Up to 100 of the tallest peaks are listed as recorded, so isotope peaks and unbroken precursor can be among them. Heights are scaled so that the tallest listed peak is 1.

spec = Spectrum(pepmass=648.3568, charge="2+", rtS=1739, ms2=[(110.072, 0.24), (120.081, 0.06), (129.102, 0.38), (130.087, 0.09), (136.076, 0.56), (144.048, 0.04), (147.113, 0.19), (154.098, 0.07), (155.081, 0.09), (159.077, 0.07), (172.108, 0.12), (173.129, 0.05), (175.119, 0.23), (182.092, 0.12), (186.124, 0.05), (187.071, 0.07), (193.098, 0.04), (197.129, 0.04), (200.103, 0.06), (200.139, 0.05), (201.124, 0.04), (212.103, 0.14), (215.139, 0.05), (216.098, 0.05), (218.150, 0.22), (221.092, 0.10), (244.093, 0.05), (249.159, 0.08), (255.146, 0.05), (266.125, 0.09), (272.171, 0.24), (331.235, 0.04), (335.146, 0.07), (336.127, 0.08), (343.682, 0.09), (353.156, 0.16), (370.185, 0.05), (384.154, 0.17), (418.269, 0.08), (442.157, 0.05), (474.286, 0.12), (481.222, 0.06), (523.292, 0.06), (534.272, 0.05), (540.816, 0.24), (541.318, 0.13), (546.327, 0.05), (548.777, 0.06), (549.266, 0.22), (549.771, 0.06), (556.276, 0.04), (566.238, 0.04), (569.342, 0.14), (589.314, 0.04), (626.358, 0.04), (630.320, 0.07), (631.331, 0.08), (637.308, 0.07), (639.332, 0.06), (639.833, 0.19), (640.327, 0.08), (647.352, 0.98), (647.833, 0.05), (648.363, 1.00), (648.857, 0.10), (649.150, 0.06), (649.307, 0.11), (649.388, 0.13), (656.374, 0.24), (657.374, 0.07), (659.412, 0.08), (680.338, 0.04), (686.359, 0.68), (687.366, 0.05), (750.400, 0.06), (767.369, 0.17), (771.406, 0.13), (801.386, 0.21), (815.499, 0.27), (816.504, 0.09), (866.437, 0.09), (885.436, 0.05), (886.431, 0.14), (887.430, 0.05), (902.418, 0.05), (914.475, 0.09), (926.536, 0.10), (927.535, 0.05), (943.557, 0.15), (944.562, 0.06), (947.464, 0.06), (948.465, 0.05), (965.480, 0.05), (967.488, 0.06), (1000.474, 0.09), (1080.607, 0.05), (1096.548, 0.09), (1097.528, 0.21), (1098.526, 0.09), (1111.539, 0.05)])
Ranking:
#1 TNHQGVLQSIAK	near certain, 99%
PTMs: none
Error: -0.2 ppm
Explained intensity: 28%
Cleavages seen: 9 of 11
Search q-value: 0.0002
Protein match: ATP synthase subunit alpha (GEV33_002943, A0A8J6LEG5)
Protein positions: 349-360
Taxon: Tenebrio molitor
Precursor neutral mass: 1294.699 Da
Labelled peaks: 147.113 (y1) | 218.150 (y2) | 331.235 (y3) | 418.269 (y4) | 546.327 (y5) | 659.412 (y6) | 815.499 (y8) | 943.557 (y9) | 1080.607 (y10) | 540.816 (y10 2+) | 216.098 (b2) | 353.156 (b3) | 481.222 (b4) | 637.308 (b6) | 750.400 (b7) | 965.480 (b9) | 129.102 (y1-H2O) | 130.087 (y1-NH3) | 200.139 (y2-H2O) | 201.124 (y2-NH3) | 926.536 (y9-NH3) | 589.314 (y11-NH3 2+) | 335.146 (b3-H2O) | 336.127 (b3-NH3) | 947.464 (b9-H2O) | 639.833 (parent-NH3 2+) | 110.072 (imm. H) | 541.318 (y10 2+ iso1) | 816.504 (y8 iso1) | 927.535 (y9-NH3 iso1) | 944.562 (y9 iso1) | 948.465 (b9-H2O iso1)

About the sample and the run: Species sampled: Tenebrio molitor. Sample details: material: ovary; time: 1 days post-eclosion. Peptides were produced with trypsin as the protease. Mass spectrometer: Q Exactive HF. Fragmentation method: HCD.